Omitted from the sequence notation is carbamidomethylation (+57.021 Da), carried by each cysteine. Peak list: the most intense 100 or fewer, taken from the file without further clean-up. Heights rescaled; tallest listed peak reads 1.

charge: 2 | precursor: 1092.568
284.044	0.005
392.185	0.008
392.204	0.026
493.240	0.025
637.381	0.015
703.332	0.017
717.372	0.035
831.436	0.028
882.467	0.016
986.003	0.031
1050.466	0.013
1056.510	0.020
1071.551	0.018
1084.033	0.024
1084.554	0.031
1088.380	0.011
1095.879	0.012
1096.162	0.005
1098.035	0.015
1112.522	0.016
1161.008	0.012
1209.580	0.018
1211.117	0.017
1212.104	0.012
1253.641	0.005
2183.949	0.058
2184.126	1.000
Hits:
#1 VNFDKLNLQNATGYLTMNK | tentative
Precursor neutral mass: 2183.121 Da
Fragment assignments:
m/z 493.240: y4
m/z 831.436: b7
m/z 986.003: y17^2
m/z 1084.033: parent-17^2
m/z 1112.522: y10

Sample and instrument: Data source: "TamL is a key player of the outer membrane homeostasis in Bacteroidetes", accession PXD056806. Sampled organism(s): Flavobacterium johnsoniae. Recorded for this sample: medium: CYE medium. Digestion enzyme: trypsin. MS instrument: timsTOF Pro.